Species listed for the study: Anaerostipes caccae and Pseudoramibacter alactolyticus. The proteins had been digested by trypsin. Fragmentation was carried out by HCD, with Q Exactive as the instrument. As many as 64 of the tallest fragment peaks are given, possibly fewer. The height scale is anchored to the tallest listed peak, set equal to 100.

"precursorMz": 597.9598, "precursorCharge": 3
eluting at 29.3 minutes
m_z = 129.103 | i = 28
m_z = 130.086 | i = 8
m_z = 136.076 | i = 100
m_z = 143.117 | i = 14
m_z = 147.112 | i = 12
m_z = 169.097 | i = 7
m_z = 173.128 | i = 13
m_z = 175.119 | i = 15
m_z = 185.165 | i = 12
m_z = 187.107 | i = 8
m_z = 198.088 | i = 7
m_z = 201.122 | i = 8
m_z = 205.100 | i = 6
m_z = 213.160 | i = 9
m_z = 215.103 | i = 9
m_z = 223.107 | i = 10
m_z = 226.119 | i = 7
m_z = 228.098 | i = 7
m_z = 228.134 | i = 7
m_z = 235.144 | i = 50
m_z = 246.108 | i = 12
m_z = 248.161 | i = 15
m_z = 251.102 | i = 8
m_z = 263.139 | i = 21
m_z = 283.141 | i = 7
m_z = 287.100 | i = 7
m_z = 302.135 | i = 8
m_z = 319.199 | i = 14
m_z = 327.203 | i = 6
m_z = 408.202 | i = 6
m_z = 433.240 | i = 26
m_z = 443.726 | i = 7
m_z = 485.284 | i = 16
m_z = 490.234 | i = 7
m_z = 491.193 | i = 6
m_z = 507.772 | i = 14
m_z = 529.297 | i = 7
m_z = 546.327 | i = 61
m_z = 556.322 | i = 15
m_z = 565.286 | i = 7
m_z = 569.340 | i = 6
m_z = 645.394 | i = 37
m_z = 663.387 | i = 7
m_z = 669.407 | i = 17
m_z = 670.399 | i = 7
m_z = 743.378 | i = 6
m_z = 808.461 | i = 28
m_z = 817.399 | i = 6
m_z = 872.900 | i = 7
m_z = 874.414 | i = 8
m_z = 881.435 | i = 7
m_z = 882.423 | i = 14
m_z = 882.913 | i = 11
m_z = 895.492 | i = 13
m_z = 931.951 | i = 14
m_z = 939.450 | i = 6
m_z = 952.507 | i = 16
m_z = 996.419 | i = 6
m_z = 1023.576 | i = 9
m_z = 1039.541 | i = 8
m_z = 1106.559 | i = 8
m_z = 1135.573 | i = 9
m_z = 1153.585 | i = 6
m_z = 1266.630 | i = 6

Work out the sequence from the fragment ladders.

The precursor appears at m/z 597.9598 with charge 3+; its neutral mass is 1790.858 Da.

y-ion series, C-terminus onward, starting at 19.018 (water plus a proton):
y1 147.112: +128.094 = K
y2 248.161: +101.049 = T
y3 319.199: +71.038 = A
y4 433.240: +114.041 = N
y5 546.327: +113.087 = L/I
y6 645.394: +99.067 = V
y7 808.461: +163.067 = Y
y8 895.492: +87.031 = S
y9 952.507: +57.015 = G
y10 1039.541: +87.034 = S
y11 1153.585: +114.044 = N
From the last y ion to the whole peptide (MH+): 638.28 = an unread stretch

Together the steps give [gap 638.28]NSGSYVLNATK, with each open stretch written as its mass. Leu and Ile weigh the same, so both are written L.

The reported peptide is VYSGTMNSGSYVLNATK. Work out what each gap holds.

Gap 638.28 -> VYSGTM (638.273)
The whole peptide comes to 1790.851 Da, against 1790.858 measured.

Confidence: 0.99
Labelled peaks:
147.112: y1 +K
248.161: y2 +T
319.199: y3 +A
433.240: y4 +N
546.327: y5 +L
645.394: y6 +V
808.461: y7 +Y
895.492: y8 +S
952.507: y9 +G
1039.541: y10 +S
1153.585: y11 +N
263.139: b2 +VY
129.103: y1-H2O
130.086: y1-NH3
529.297: y5-NH3
1135.573: y11-H2O
1266.630: y12-H2O
490.234: b5-H2O
235.144: a2
185.165: VL-CO internal
213.160: VL internal
223.107: YS-CO internal
228.098: SGT-H2O internal
228.134: LN internal
246.108: SGT internal
251.102: YS internal
327.203: VLN internal
136.076: immonium Y